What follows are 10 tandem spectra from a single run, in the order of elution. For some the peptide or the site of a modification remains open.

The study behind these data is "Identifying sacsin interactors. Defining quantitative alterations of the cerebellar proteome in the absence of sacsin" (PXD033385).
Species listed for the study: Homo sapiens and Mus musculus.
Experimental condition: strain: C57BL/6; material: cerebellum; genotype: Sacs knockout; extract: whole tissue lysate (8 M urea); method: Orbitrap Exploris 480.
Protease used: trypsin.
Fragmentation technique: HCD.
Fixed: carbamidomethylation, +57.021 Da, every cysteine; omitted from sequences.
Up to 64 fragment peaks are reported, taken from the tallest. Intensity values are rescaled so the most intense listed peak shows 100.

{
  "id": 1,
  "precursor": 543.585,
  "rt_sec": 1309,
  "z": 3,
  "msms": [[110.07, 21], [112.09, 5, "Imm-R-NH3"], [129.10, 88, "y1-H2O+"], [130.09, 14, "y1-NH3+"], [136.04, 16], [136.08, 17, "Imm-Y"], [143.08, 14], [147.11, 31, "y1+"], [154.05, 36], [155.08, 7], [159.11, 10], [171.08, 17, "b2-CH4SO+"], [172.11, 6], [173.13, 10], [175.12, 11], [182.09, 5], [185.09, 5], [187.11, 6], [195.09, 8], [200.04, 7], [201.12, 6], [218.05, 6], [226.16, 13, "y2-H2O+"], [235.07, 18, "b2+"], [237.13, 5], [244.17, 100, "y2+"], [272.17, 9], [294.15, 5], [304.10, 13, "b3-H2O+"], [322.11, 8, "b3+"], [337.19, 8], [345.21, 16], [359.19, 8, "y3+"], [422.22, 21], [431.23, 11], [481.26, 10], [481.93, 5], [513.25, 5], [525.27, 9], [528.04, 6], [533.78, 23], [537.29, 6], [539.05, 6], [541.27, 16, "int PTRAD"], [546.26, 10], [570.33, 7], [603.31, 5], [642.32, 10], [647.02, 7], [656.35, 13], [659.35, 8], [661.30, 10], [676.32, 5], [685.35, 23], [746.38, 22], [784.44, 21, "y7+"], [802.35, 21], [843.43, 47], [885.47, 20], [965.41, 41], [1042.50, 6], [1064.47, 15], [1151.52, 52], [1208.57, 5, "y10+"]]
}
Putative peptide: SM(+15.99)SVYCTPTRADPK, very high, 99%
Elemental formula: C67H109N19O24S2
Bonds covered: 7 of 13
Taxon: Mus musculus

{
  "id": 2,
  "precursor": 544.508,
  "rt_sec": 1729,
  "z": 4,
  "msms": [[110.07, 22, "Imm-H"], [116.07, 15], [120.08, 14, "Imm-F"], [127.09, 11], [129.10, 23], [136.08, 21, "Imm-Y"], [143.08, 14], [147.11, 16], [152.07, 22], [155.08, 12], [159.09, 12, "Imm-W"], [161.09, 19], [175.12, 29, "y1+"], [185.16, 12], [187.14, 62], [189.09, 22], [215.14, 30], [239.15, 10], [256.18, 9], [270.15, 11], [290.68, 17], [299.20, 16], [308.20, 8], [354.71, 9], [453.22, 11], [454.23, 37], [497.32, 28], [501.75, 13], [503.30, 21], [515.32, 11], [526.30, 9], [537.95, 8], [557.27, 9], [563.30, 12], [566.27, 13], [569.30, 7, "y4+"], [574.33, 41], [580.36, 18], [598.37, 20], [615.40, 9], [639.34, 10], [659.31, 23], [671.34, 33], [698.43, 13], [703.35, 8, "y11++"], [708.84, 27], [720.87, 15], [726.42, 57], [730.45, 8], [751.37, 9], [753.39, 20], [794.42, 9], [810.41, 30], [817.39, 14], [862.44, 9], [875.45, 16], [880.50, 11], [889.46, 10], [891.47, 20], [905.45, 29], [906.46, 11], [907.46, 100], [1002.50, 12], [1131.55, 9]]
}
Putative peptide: WHQNGFYSHQALHAWHR, low, 60%

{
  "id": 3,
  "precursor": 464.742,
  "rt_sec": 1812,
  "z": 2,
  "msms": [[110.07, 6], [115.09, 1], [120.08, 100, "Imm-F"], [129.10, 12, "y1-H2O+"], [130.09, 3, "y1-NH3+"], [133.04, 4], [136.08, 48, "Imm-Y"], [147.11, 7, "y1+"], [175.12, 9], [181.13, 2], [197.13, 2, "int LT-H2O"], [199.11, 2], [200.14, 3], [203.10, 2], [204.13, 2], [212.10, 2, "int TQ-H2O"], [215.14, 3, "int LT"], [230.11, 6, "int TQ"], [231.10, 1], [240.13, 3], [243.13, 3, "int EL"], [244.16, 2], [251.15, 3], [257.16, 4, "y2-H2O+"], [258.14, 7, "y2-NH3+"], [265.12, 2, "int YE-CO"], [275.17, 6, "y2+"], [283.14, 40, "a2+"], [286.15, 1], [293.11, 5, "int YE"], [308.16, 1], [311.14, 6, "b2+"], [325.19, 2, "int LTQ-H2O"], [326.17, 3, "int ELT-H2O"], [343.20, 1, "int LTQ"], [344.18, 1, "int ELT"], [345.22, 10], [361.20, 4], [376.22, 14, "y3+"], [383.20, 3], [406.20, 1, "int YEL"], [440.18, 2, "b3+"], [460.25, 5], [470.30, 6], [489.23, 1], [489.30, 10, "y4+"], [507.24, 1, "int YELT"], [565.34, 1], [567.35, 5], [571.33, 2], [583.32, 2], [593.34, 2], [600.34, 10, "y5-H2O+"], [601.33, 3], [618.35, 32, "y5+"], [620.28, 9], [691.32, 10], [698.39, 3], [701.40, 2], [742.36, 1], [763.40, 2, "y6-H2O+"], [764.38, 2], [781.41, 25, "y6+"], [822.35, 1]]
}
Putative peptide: FYELTQK, very high, 99%
Elemental formula: C44H65N9O13
Bonds covered: 6 of 6
Apparently also in the isolation window: KVIEPMACDGLR (3+), giving y1+ 175.12, y3+ 345.22, y4+ 460.25, b4+ 470.30, b5+ 567.35, y5+ 620.28, y6+ 691.32, b6+ 698.39, y7+ 822.35

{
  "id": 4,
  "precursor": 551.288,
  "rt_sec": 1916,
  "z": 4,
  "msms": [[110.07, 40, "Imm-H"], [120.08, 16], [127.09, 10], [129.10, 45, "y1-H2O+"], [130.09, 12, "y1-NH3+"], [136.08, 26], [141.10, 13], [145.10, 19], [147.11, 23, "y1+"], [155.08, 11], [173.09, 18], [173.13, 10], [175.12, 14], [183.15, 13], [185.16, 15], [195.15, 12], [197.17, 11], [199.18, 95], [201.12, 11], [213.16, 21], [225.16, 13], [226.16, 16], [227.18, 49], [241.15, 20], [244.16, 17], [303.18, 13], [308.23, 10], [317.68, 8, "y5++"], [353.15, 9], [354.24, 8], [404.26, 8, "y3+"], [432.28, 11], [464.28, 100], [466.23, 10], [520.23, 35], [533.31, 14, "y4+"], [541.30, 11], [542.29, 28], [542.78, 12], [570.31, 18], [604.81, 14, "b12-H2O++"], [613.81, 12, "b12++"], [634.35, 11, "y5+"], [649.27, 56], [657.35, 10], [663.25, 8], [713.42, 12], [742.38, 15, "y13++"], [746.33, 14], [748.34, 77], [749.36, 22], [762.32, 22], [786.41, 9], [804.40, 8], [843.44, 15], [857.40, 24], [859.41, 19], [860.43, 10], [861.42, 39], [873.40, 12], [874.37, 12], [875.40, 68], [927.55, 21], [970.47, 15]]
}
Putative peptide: (-17.03)-QDGPLPKPHSVSLNDTETRK, high, 90%
Elemental formula: C94H152N28O33
Bonds covered: 6 of 19
Taxon: Mus musculus

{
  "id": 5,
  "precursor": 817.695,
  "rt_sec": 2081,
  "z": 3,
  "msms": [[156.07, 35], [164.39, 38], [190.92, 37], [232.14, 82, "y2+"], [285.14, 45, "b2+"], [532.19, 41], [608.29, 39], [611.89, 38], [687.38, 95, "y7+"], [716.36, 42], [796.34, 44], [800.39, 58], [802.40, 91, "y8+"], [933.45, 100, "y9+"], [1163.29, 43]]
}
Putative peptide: FHDKRDAEDAM(+15.99)DAMDGAVLDGR, low, 60%

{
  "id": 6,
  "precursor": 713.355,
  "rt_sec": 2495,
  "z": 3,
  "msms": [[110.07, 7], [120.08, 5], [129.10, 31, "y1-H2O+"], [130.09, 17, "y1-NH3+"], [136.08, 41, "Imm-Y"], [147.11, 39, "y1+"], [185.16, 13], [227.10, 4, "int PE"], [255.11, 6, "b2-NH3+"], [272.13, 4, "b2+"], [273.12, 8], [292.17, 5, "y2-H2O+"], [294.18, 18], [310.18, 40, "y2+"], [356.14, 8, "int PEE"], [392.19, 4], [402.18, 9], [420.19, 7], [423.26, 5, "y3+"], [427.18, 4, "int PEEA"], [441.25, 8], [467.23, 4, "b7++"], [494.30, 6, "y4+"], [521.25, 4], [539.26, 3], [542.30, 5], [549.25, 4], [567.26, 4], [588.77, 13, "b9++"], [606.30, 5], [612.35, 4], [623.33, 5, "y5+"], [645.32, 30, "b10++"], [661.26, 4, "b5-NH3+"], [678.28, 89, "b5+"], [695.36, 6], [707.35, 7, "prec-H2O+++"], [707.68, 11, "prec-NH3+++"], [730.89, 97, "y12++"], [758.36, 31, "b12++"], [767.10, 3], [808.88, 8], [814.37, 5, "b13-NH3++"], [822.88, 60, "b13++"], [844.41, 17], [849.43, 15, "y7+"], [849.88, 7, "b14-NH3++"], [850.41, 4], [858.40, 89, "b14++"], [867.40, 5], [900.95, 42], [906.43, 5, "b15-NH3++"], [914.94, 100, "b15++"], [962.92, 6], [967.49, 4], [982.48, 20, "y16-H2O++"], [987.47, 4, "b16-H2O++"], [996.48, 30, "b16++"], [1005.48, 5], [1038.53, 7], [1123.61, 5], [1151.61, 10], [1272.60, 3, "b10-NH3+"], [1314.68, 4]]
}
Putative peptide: RDYQDVRNEIPEEALYK, very high, 99%
Elemental formula: C93H144N26O32
Bonds covered: 10 of 16

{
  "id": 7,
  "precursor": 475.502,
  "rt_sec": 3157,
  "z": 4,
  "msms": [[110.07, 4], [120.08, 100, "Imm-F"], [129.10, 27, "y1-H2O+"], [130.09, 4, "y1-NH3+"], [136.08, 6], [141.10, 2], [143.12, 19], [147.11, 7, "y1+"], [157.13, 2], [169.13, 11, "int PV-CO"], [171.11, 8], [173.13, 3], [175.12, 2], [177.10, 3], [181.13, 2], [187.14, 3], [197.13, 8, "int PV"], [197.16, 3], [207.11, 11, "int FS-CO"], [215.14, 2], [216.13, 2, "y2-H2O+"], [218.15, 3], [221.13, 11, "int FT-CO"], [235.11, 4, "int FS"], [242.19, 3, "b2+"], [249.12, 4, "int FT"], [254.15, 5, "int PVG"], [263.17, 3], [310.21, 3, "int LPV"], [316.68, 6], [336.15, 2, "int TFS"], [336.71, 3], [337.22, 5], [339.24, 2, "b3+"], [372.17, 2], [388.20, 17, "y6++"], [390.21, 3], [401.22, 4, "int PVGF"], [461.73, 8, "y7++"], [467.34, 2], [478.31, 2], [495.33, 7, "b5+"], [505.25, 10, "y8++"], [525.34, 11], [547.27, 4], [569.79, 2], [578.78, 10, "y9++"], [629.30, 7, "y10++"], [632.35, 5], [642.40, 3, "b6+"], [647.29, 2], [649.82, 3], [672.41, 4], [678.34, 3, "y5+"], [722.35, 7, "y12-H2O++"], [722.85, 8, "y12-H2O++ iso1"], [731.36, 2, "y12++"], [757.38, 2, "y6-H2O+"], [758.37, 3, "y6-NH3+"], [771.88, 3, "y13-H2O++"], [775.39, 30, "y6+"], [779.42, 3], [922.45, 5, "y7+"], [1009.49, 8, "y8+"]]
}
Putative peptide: KLPVGFTFSFPCRQSK, very high, 99%
Elemental formula: C88H135N23O22S
Bonds covered: 11 of 15
Taxon: Mus musculus

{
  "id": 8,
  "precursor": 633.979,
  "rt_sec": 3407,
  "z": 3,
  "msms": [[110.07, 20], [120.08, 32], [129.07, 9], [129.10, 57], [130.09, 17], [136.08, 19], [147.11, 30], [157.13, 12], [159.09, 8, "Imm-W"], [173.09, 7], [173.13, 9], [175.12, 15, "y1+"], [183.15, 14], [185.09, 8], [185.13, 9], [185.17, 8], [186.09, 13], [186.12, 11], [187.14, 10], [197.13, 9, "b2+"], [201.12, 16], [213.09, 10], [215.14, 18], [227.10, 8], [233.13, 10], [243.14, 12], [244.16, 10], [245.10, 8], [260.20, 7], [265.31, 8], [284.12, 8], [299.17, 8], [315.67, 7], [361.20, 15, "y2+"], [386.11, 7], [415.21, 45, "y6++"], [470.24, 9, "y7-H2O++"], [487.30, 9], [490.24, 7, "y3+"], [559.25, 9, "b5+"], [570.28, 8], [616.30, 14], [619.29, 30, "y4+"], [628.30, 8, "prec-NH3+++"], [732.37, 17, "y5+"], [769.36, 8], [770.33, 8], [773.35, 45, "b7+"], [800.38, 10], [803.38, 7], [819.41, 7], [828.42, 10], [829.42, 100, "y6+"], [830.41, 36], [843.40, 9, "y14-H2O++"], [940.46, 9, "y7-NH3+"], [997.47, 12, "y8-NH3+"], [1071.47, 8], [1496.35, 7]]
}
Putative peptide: VPM(+15.99)NTVDLGQPIEEWR, very high, 99%
Elemental formula: C83H130N22O27S
Bonds covered: 9 of 15

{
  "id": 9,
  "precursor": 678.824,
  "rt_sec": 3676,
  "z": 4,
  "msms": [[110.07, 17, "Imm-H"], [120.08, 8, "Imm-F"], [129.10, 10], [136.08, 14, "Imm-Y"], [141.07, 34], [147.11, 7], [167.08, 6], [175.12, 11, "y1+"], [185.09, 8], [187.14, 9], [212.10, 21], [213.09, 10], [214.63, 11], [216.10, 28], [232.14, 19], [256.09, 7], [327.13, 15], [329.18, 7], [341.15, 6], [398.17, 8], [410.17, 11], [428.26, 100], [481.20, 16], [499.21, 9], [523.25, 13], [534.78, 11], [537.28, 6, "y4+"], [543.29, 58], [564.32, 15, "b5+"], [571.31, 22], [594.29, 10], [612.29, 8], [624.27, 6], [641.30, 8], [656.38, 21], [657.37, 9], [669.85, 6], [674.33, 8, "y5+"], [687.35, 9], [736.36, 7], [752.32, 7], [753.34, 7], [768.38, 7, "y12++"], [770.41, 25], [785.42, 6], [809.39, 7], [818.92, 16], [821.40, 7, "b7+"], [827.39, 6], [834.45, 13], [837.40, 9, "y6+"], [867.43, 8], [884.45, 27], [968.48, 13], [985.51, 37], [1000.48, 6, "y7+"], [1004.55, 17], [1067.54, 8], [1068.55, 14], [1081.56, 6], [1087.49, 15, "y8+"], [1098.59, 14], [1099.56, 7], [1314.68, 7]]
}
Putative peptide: EHLLAPCLNEYTAISYYHSQFR, high, 90%
Elemental formula: C123H178N32O36S
Bonds covered: 9 of 21
Taxon: Mus musculus

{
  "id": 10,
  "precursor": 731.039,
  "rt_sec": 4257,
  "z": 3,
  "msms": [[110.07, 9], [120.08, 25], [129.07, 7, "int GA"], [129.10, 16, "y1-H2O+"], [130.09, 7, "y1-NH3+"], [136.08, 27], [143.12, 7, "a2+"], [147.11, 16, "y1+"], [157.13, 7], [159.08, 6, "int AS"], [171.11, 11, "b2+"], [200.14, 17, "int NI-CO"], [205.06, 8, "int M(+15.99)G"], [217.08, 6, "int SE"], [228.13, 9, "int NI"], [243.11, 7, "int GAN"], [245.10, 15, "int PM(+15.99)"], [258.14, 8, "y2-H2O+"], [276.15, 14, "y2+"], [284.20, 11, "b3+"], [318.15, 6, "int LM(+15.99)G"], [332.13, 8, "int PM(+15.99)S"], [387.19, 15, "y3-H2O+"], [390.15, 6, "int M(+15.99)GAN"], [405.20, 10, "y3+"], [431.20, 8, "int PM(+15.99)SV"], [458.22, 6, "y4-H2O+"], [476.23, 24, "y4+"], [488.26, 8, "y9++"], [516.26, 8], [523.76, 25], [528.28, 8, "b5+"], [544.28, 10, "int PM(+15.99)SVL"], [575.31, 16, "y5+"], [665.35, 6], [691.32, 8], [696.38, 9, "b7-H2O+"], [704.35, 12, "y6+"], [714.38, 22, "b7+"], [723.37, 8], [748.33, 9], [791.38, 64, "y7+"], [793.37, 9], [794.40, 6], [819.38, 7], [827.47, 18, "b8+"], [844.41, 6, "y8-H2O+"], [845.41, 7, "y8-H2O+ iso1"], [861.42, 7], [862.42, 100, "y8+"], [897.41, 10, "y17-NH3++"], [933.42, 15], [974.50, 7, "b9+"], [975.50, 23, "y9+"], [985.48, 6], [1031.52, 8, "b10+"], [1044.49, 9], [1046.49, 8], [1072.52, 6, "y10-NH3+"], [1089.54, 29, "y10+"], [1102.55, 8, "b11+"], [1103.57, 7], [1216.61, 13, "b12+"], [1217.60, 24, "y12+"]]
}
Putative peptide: LGIPM(+15.99)SVLM(+15.99)GANIASEVAEEK, very high, 99%
Elemental formula: C93H159N23O33S2
Bonds covered: 17 of 20
Taxon: Mus musculus